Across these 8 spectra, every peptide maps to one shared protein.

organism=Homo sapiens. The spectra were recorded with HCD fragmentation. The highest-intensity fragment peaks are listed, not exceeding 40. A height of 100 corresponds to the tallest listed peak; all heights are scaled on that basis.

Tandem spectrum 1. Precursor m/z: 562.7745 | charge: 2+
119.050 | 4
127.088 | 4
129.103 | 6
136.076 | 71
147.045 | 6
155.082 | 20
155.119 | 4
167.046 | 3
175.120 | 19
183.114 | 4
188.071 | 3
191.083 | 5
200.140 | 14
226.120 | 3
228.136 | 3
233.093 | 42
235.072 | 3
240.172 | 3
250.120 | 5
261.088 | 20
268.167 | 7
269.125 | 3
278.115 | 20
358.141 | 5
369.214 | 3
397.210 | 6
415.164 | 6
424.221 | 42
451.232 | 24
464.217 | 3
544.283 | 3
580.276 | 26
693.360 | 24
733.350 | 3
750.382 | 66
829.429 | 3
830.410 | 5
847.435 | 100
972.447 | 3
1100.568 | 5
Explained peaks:
175.120 → y1+ +R
451.232 → y3+ +FE
580.276 → y4+ +E
693.360 → y5+ +L
750.382 → y6+ +G
847.435 → y7+ +P
424.221 → y7++
278.115 → b2+ +YN
733.350 → y6-NH3+
829.429 → y7-H2O+
830.410 → y7-NH3+
261.088 → b2-NH3+
358.141 → b3-NH3+
415.164 → b4-NH3+
250.120 → a2+
127.088 → internal PG-CO
155.082 → internal PG
268.167 → internal PGL
269.125 → internal NPG
397.210 → internal PGLE
544.283 → internal PGLEF
136.076 → immonium Y
Peptide candidates:
* YNPGLEFER (99%)

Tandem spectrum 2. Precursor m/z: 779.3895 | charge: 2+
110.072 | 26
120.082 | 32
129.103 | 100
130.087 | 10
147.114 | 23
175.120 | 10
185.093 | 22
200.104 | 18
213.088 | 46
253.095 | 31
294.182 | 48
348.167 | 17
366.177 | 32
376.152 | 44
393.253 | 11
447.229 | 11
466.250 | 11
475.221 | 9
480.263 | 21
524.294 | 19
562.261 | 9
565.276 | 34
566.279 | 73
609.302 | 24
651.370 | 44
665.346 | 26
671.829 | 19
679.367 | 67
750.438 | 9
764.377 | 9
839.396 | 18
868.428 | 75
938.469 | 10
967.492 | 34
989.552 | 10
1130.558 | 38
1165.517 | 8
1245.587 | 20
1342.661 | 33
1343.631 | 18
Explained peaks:
147.114 → y1+ +K
294.182 → y2+ +F
393.253 → y3+ +V
524.294 → y4+ +M
868.428 → y7+ +SQE
967.492 → y8+ +V
1130.558 → y9+ +Y
1245.587 → y10+ +D
1342.661 → y11+ +P
671.829 → y11++
1165.517 → b10+
129.103 → y1-H2O+
130.087 → y1-NH3+
764.377 → y6-NH3+
376.152 → internal PDY
475.221 → internal PDYV
120.082 → immonium F
Peptide candidates:
* KSPDYVSQEMVFK (99%)

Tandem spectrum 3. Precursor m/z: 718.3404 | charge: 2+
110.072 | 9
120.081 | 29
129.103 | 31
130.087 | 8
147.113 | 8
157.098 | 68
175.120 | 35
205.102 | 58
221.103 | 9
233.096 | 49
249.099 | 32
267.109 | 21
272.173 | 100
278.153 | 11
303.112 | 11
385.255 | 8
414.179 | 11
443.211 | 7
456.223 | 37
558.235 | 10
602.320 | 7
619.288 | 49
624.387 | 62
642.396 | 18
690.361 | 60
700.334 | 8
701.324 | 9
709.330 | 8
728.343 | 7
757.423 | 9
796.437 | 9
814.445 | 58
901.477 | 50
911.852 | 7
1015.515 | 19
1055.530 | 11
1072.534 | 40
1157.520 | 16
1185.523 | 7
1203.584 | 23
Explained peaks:
175.120 → y1+ +R
272.173 → y2+ +P
385.255 → y3+ +I
642.396 → y6+ +SGL
757.423 → y7+ +D
814.445 → y8+ +G
901.477 → y9+ +S
1015.515 → y10+ +N
1072.534 → y11+ +G
1203.584 → y12+ +M
233.096 → b2+ +TM
624.387 → y6-H2O+
796.437 → y8-H2O+
205.102 → a2+
709.330 → precursor-H2O++
303.112 → internal MGN
Peptide candidates:
* TMMGNSGDSGLIPR (99%)

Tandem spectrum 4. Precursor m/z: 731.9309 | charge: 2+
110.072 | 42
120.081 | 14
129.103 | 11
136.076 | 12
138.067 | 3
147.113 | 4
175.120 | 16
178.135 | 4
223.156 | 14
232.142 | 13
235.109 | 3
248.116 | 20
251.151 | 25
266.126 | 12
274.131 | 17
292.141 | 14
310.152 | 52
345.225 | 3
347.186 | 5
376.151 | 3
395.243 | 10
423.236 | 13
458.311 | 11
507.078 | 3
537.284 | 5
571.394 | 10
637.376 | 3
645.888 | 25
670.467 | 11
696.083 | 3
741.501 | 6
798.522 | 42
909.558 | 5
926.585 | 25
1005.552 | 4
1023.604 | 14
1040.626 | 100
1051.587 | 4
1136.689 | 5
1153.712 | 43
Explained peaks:
175.120 → y1+ +R
232.142 → y2+ +G
345.225 → y3+ +L
458.311 → y4+ +L
571.394 → y5+ +I
670.467 → y6+ +V
741.501 → y7+ +A
798.522 → y8+ +G
926.585 → y9+ +Q
1040.626 → y10+ +N
1153.712 → y11+ +L
645.888 → y12++ +H
310.152 → b3+ +ATH
423.236 → b4+ +L
537.284 → b5+ +N
1005.552 → b10+
909.558 → y9-NH3+
1023.604 → y10-NH3+
1136.689 → y11-NH3+
637.376 → y12-NH3++
292.141 → b3-H2O+
395.243 → a4+
223.156 → internal HL-CO
251.151 → internal HL
110.072 → immonium H
Peptide candidates:
* ATHLNQGAVILLGR (99%)

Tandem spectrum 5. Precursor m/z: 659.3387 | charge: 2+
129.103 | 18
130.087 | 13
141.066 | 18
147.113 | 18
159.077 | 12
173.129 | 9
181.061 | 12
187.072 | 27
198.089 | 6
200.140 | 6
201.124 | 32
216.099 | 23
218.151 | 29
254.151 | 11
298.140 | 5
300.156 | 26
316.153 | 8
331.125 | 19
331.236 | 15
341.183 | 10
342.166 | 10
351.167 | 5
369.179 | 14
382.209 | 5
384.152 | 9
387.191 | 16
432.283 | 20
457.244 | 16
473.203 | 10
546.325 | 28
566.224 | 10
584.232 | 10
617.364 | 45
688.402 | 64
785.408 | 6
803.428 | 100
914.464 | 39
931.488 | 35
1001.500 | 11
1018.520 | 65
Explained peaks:
147.113 → y1+ +K
218.151 → y2+ +A
331.236 → y3+ +L
432.283 → y4+ +T
546.325 → y5+ +N
617.364 → y6+ +A
688.402 → y7+ +A
803.428 → y8+ +D
931.488 → y9+ +Q
1018.520 → y10+ +S
187.072 → b2+ +AD
300.156 → b3+ +L
387.191 → b4+ +S
129.103 → y1-H2O+
130.087 → y1-NH3+
200.140 → y2-H2O+
201.124 → y2-NH3+
914.464 → y9-NH3+
457.244 → y9-H2O++
1001.500 → y10-NH3+
369.179 → b4-H2O+
159.077 → a2+
198.089 → internal SQ-H2O
216.099 → internal SQ
298.140 → internal DLS-H2O
316.153 → internal DLS
331.125 → internal SQD
Peptide candidates:
* ADLSQDAANTLAK (99%)

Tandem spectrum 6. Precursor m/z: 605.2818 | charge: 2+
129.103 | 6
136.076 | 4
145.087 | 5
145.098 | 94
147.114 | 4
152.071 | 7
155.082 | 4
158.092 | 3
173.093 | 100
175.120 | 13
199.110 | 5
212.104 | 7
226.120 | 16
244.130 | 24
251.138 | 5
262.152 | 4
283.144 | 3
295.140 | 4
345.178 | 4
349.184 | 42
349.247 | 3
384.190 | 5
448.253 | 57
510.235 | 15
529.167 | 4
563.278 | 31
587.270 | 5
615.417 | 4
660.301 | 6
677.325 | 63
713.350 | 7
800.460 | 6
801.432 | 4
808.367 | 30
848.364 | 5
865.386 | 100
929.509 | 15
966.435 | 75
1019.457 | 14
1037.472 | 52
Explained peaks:
175.120 → y1+ +R
262.152 → y2+ +S
349.184 → y3+ +S
448.253 → y4+ +V
563.278 → y5+ +D
677.325 → y6+ +N
808.367 → y7+ +M
865.386 → y8+ +G
966.435 → y9+ +T
1037.472 → y10+ +A
173.093 → b2+ +TA
244.130 → b3+ +A
345.178 → b4+ +T
158.092 → y1-NH3+
660.301 → y6-NH3+
848.364 → y8-NH3+
1019.457 → y10-H2O+
510.235 → y10-H2O++
155.082 → b2-H2O+
226.120 → b3-H2O+
384.190 → b5-H2O+
145.098 → a2+
Peptide candidates:
* TAATGMNDVSSR (99%)

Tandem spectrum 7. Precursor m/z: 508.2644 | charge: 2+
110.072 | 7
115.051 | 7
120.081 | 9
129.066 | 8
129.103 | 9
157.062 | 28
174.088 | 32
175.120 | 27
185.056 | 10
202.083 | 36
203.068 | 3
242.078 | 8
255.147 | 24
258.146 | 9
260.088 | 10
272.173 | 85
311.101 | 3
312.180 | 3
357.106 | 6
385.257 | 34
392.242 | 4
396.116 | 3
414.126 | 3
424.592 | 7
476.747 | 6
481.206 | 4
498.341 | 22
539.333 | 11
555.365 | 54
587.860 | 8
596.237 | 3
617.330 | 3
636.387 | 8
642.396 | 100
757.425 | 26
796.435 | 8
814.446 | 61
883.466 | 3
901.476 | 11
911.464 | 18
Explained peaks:
175.120 → y1+ +R
272.173 → y2+ +P
385.257 → y3+ +I
498.341 → y4+ +L
555.365 → y5+ +G
642.396 → y6+ +S
757.425 → y7+ +D
814.446 → y8+ +G
901.476 → y9+ +S
202.083 → b2+ +NS
255.147 → y2-NH3+
796.435 → y8-H2O+
883.466 → y9-H2O+
185.056 → b2-NH3+
242.078 → b3-NH3+
357.106 → b4-NH3+
174.088 → a2+
203.068 → internal DS
258.146 → internal SGL
260.088 → internal SGD
Peptide candidates:
* NSGDSGLIPR (99%)

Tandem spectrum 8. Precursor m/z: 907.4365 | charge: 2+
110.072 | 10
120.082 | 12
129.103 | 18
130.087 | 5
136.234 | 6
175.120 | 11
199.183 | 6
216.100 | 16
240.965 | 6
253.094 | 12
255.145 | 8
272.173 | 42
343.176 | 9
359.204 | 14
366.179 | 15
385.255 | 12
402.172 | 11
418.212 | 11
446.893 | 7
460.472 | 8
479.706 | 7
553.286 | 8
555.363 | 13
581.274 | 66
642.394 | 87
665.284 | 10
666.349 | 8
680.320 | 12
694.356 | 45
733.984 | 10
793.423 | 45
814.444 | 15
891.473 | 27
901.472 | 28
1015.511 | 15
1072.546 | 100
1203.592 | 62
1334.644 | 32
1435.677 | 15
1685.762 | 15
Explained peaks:
175.120 → y1+ +R
272.173 → y2+ +P
385.255 → y3+ +I
555.363 → y5+ +GL
642.394 → y6+ +S
814.444 → y8+ +GD
901.472 → y9+ +S
1015.511 → y10+ +N
1072.546 → y11+ +G
1203.592 → y12+ +M
1334.644 → y13+ +M
1435.677 → y14+ +T
1685.762 → y16+ +SY
255.145 → y2-NH3+
Peptide candidates:
* KSYTMMGNSGDSGLIPR (99%)

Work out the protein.
Kinesin-like protein KIF16B (KIF16B, Q96L93).

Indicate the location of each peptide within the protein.
KSPDYVSQEMVFK (68-80), KSYTMMGNSGDSGLIPR (108-124), TMMGNSGDSGLIPR (111-124), NSGDSGLIPR (115-124), TAATGMNDVSSR (211-222), ADLSQDAANTLAK (290-302), ATHLNQGAVILLGR (532-545), YNPGLEFER (592-600).

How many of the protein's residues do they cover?
Residue count: 78 covered of 1317 total (6%).